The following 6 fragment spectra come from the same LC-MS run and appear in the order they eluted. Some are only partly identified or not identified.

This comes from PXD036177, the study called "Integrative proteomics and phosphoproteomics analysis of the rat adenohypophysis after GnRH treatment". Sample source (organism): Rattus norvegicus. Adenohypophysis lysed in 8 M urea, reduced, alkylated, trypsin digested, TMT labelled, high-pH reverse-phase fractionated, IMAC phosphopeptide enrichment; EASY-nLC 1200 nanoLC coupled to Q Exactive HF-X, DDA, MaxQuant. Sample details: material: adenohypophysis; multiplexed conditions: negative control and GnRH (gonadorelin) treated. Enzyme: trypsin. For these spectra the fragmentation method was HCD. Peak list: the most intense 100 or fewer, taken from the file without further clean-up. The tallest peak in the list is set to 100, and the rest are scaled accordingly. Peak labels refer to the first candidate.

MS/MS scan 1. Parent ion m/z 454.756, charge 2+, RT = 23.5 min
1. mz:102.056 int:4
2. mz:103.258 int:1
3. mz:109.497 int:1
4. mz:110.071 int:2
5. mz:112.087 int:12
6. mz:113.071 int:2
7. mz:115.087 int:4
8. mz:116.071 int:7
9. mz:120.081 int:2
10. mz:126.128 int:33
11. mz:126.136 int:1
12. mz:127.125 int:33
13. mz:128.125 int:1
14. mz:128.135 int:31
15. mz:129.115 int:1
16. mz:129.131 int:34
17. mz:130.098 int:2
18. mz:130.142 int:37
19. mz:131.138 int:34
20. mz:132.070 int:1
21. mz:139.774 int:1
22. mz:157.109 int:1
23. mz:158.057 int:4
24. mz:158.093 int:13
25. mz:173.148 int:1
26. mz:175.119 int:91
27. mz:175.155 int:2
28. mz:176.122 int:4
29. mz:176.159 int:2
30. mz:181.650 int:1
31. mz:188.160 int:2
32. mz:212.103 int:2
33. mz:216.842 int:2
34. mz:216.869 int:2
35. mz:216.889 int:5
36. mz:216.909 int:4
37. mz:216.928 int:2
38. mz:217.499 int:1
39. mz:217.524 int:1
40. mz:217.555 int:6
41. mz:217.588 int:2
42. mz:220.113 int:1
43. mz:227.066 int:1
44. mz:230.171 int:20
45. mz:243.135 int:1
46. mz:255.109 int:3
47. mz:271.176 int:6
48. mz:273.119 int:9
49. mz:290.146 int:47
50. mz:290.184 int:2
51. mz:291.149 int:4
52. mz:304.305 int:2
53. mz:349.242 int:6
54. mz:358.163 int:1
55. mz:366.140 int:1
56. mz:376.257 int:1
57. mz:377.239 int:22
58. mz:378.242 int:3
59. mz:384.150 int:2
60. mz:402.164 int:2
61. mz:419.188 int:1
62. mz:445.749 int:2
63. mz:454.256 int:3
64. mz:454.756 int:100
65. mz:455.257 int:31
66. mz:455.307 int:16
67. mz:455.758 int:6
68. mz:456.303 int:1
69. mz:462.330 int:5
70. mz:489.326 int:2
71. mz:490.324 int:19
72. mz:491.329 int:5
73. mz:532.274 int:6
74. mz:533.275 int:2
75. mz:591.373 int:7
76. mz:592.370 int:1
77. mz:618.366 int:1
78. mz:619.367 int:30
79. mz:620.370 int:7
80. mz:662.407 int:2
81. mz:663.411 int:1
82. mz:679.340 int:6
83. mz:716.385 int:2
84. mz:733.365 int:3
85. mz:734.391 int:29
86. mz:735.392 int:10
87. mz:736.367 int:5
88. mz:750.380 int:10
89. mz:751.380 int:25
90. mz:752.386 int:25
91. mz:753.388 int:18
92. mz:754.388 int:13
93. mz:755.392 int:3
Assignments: no assignments
Ranking: not identified

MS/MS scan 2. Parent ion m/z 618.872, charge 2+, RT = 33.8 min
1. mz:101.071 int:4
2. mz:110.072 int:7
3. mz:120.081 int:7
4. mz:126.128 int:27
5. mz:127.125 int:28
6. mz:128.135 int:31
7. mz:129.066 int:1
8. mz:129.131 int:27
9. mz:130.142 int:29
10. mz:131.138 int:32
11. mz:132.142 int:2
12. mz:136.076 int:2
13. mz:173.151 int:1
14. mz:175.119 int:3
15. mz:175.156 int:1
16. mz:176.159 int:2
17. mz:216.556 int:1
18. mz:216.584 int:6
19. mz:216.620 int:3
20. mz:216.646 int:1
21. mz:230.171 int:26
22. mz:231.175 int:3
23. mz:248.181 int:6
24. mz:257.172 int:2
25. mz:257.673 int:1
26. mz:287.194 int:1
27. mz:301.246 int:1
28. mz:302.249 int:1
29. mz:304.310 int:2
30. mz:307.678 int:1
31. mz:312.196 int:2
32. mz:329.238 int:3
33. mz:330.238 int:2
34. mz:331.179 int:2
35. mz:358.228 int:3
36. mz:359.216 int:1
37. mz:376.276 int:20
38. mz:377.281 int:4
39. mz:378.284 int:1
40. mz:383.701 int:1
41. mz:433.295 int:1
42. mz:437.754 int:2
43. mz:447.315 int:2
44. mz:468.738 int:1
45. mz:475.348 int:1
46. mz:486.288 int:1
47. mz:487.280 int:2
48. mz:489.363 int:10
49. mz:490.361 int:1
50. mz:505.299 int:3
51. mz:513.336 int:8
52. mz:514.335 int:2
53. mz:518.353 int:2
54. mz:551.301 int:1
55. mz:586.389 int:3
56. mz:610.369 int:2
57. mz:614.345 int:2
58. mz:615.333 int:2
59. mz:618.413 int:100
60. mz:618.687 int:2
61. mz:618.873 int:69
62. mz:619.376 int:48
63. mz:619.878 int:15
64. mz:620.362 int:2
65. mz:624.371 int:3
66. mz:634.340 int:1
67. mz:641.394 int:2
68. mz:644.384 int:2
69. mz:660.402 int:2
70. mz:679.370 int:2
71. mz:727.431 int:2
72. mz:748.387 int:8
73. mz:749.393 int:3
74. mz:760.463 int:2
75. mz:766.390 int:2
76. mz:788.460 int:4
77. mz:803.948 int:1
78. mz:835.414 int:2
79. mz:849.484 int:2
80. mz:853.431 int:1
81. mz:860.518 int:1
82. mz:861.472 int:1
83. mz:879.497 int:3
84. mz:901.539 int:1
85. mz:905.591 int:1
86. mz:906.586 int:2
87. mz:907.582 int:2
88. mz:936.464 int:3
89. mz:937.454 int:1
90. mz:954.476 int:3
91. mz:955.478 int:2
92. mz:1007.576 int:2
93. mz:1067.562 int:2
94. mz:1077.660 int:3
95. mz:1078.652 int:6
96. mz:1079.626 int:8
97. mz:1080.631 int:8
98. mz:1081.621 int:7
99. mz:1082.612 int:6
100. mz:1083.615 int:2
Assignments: 101.071 is imm Q | 120.081 is imm F | 126.128 is reporter ion | 127.125 is reporter ion | 128.135 is reporter ion | 129.131 is reporter ion | 130.142 is reporter ion | 131.138 is reporter ion | 132.142 is reporter ion M+1 | 230.171 is tag ion | 231.175 is tag ion M+1 | 287.194 is b1 | 330.238 is a2 | 358.228 is b2 | 376.276 is y1 | 377.281 is y1 M+1 | 378.284 is y1 M+2 | 489.363 is y2 | 505.299 is b3 | 610.369 is prec-NH3²⁺ | 618.873 is prec²⁺ | 619.376 is prec²⁺ M+1 | 619.878 is prec²⁺ M+2 | 748.387 is b5 | 749.393 is b5 M+1 | 861.472 is b6
Ranking:
1. [+229.1629]-GAFQDLK[+229.1629], probability 45%
Probably co-isolated: [+229.1629]-SFSQSSTLFQHK[+229.1629] [z=3] - 513.336 is y2 | 551.301 is b3 | 641.394 is y3 | 788.460 is y4 | 853.431 is b6 | 954.476 is b7 | 1067.562 is b8

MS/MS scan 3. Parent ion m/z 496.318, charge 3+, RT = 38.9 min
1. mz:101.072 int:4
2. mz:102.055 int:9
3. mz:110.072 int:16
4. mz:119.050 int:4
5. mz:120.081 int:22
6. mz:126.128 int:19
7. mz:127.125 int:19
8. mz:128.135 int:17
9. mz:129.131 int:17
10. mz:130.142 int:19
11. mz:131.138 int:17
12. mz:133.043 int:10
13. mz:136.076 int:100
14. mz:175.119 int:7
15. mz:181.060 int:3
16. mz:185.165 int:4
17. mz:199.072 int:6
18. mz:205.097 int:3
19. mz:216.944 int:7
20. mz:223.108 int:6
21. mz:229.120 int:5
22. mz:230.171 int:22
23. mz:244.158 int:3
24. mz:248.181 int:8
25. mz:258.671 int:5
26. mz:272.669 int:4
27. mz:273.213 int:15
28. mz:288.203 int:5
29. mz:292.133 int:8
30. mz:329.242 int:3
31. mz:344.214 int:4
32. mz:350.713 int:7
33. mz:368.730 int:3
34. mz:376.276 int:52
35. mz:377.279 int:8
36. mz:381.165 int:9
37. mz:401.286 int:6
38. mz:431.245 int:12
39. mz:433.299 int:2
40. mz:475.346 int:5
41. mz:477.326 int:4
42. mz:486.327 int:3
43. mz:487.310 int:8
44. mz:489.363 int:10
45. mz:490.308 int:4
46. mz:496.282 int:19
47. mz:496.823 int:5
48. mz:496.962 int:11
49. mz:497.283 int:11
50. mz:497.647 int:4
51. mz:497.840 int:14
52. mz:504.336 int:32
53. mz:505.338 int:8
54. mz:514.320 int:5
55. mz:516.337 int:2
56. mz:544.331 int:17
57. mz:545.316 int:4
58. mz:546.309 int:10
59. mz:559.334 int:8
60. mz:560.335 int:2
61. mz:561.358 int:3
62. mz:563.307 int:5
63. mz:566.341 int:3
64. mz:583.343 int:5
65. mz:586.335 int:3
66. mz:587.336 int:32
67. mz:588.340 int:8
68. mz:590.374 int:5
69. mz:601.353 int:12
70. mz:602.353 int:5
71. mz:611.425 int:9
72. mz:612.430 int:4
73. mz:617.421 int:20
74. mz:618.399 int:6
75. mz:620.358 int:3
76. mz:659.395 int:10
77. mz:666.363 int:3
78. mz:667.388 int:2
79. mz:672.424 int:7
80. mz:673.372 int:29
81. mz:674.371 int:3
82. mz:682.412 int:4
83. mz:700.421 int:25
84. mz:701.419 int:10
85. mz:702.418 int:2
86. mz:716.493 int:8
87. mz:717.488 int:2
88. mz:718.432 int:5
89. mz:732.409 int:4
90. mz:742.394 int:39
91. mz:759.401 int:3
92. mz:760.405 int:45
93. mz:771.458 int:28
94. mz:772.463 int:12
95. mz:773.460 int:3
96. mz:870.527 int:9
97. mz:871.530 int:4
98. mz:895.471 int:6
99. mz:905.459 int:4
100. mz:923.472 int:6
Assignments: 101.072 is imm Q | 126.128 is reporter ion | 127.125 is reporter ion | 128.135 is reporter ion | 129.131 is reporter ion | 130.142 is reporter ion | 131.138 is reporter ion | 230.171 is tag ion | 244.158 is y2-NH3²⁺ | 329.242 is b1 | 376.276 is y1 | 377.279 is y1 M+1 | 486.327 is y2-H2O | 487.310 is y2-NH3 | 504.336 is y2 | 505.338 is y2 M+1 | 587.336 is b4 | 588.340 is b4 M+1 | 617.421 is y3 | 672.424 is a5 | 682.412 is b5-H2O | 700.421 is b5 | 701.419 is b5 M+1 | 702.418 is b5 M+2 | 716.493 is y4 | 771.458 is b6 | 772.463 is b6 M+1 | 773.460 is b6 M+2 | 870.527 is b7 | 871.530 is b7 M+1
Ranking:
1. [+229.1629]-VSGNLAVIQK[+229.1629], probability 90%
Modifications: a TMT 6/10/11-plex tag on the N-terminus and a TMT 6/10/11-plex tag on K10
Calculated monoisotopic mass: 1485.9285 Da
Bond coverage: 7 of 9

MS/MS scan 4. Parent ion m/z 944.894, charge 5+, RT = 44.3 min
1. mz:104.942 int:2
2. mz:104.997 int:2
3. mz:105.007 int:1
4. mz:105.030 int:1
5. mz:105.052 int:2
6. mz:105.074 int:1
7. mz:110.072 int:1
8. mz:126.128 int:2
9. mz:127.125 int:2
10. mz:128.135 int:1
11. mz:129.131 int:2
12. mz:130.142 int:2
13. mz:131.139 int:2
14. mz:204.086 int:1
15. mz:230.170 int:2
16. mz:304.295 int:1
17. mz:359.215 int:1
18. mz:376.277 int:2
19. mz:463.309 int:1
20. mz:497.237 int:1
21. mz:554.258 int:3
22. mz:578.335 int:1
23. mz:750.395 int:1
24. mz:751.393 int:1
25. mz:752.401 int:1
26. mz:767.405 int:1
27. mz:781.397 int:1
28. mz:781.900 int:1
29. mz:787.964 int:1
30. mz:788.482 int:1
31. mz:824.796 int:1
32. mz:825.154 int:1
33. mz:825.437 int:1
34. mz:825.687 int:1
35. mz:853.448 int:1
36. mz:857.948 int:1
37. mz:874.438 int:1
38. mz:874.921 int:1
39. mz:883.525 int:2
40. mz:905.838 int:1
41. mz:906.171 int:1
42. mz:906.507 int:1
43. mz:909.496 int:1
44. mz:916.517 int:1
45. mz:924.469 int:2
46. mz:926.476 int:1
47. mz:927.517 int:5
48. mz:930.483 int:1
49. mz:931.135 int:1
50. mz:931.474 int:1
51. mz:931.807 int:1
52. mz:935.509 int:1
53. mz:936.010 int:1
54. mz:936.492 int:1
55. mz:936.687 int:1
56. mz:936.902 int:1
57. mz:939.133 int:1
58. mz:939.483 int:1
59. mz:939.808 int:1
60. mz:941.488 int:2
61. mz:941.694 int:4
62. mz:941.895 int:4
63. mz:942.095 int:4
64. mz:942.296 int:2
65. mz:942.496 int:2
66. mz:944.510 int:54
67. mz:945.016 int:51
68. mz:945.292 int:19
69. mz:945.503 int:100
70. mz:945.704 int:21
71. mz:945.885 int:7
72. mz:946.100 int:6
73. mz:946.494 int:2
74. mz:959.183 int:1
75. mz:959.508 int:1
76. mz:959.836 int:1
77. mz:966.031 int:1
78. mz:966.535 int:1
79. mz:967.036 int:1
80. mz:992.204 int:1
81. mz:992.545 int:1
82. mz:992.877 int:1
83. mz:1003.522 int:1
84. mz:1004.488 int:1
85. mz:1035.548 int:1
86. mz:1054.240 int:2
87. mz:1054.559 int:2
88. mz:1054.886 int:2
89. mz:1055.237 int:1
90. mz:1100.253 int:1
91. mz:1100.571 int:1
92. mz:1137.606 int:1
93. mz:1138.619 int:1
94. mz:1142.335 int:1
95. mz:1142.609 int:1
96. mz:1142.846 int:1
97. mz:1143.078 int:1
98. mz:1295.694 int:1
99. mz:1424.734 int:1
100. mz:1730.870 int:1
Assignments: no assignments
Ranking: no reliable match

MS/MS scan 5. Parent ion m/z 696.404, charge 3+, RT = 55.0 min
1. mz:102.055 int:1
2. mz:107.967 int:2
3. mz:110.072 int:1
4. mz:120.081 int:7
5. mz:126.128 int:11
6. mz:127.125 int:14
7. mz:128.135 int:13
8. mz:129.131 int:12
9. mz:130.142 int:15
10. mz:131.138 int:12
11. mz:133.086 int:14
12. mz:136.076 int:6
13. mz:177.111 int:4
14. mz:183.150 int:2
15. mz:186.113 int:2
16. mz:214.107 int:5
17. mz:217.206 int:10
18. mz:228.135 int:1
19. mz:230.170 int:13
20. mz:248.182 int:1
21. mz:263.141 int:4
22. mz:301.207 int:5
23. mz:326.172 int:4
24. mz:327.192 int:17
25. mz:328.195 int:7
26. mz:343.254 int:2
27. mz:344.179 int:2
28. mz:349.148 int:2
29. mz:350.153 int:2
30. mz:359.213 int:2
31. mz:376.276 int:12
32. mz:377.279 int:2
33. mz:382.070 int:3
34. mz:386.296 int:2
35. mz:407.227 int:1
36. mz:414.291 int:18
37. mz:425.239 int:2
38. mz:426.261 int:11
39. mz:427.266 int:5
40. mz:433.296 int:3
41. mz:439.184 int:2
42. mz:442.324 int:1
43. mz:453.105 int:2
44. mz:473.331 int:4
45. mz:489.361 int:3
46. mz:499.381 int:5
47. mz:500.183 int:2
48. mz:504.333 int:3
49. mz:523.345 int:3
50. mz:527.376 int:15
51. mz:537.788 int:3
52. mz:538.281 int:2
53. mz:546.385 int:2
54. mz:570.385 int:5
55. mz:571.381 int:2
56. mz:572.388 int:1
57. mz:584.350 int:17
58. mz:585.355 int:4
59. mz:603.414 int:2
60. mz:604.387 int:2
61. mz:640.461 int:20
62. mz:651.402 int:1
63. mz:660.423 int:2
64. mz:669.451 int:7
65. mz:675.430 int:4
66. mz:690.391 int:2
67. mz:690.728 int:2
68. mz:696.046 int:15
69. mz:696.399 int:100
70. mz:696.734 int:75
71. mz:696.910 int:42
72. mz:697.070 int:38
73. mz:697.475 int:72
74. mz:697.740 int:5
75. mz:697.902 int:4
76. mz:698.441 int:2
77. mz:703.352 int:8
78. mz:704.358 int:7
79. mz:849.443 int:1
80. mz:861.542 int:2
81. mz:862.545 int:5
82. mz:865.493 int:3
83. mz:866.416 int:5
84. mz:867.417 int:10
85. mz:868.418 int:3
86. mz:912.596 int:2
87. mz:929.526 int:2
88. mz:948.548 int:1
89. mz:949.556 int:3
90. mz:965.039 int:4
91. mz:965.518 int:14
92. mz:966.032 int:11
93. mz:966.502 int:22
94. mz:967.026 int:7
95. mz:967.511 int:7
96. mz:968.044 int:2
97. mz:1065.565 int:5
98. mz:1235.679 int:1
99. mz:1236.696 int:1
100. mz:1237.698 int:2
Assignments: no assignments
Ranking: unidentified

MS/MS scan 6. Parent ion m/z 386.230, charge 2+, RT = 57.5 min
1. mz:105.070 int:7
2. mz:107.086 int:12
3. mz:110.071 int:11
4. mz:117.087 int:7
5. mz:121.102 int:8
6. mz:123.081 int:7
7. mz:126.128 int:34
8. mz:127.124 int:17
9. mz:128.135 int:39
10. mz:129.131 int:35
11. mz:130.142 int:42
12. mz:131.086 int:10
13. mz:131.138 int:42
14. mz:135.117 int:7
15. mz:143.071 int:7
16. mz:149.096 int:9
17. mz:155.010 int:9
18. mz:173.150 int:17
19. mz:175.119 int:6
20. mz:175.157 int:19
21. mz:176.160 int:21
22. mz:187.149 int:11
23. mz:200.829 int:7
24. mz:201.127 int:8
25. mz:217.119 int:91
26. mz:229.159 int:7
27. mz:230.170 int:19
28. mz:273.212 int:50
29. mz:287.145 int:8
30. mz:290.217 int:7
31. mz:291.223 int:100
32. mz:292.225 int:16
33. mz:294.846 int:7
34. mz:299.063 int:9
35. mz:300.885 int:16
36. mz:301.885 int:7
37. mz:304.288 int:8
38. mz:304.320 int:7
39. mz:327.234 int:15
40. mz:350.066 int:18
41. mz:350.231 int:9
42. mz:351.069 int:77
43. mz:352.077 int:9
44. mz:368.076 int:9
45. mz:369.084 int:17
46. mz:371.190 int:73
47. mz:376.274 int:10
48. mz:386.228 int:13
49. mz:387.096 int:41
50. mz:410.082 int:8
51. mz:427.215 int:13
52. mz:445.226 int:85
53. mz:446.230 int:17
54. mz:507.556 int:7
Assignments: no assignments
Ranking: no peptide assigned